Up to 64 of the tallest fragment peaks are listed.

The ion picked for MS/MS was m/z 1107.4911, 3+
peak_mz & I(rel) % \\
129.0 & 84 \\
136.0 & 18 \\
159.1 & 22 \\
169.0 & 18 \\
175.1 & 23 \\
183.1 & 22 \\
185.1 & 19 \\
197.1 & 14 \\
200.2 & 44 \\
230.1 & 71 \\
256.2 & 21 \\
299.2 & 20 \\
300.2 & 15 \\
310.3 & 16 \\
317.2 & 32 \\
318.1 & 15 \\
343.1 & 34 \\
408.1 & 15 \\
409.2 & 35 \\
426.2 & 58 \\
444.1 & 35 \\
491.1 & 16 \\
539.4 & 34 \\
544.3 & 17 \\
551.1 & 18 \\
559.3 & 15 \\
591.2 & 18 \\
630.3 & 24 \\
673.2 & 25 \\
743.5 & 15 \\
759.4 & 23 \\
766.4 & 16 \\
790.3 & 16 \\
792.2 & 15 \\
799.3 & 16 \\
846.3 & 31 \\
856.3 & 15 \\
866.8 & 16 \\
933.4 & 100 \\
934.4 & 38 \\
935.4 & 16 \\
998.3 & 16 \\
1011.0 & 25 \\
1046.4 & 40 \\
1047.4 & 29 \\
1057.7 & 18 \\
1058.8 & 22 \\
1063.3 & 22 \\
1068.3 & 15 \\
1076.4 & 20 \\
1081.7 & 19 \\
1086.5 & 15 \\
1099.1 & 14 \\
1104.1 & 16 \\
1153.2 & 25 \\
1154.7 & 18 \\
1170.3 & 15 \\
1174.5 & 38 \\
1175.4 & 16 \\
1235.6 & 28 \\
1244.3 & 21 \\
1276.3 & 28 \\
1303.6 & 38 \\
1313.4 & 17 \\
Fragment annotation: 933.4 -> y9, 200.2 -> b2, 1046.4 -> y10, 934.4 -> y9 iso1, 1303.6 -> y12, 1174.5 -> y11, 317.2 -> y3, 846.3 -> y8, 1047.4 -> y10 iso1, 630.3 -> y6, 175.1 -> y1, 759.4 -> y7, 183.1 -> b2-NH3, 159.1 -> y3²⁺, 299.2 -> b3, 136.0 -> imm(Y), 1175.4 -> y11 iso1, 559.3 -> y5, 856.3 -> y15²⁺
First choice: AKVDEFPLCGHM[Oxidation]VS[Phospho]DEYEQLSSEALEAAR
Reliability: highly likely, 90%
Not ruled out: AKVDEFPLCGHM[Oxidation]VSDEY[Phospho]EQLSSEALEAAR [less likely, 10%]
Same sequence; the site is what is uncertain.
Mods: oxidation on M12 and phosphorylation on S14; Elemental formula: C138H215N36O53PS2; Residues the ladder does not order: A1-K2, D4-S14, D15-Y17, L25-E26

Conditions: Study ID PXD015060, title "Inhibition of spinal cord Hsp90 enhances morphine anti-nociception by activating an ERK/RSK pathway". The biological source of the sample is Mus musculus. Sample details: material: spinal cord lysate; extract: SDS-PAGE gel slice, in-gel trypsin digest. Instrument = Orbitrap Fusion Lumos. Expect fragment mass errors of up to 0.5 m/z.